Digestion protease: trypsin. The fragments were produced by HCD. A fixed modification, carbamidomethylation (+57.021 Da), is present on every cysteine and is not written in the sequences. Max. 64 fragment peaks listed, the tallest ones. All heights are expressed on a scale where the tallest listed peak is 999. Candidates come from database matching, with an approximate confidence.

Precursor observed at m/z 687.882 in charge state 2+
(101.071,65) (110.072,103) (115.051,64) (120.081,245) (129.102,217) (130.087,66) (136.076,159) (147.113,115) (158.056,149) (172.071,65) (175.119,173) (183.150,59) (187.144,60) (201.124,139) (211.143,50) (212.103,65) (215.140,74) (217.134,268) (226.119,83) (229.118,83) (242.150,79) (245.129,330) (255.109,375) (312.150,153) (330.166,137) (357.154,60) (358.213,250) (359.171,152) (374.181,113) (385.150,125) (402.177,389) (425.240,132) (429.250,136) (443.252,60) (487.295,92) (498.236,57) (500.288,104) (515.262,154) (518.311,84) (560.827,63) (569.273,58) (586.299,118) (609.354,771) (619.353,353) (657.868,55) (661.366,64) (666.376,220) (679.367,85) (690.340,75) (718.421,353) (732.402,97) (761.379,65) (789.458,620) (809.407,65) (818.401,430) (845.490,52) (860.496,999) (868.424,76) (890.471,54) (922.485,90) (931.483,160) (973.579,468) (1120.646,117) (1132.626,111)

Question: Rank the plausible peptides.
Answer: (carb)-NPFLAAVTTNRK
Certainty: confident, 99%

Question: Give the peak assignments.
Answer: 120.081 [imm F] | 129.102 [y1-H2O+] | 130.087 [y1-NH3+] | 147.113 [y1+] | 158.056 [b1+] | 201.124 [int VT] | 217.134 [int PF-CO] | 242.150 [int AAV] | 245.129 [int PF] | 255.109 [b2+] | 358.213 [int PFL] | 374.181 [a3+] | 385.150 [b3-NH3+] | 402.177 [b3+] | 429.250 [int PFLA] | 487.295 [y9++] | 498.236 [b4-NH3+] | 500.288 [int PFLAA] | 515.262 [b4+] | 560.827 [y10++] | 569.273 [b5-NH3+] | 586.299 [b5+] | 609.354 [y11++] | 619.353 [y5+] | 679.367 [parent-NH3++] | 718.421 [y6+] | 789.458 [y7+] | 860.496 [y8+] | 973.579 [y9+] | 1120.646 [y10+]

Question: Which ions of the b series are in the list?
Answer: b1, b2, b3, b4 and b5.

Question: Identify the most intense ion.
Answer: The peak at m/z 860.496 is the ion y8+, which here means the last 8 residues (AAVTTNRK), charge 1+.

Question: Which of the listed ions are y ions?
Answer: y1, y5, y6, y7, y8, y9, y10 and y11.

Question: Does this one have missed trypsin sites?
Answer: The chain stayed uncut after R11, which makes 1.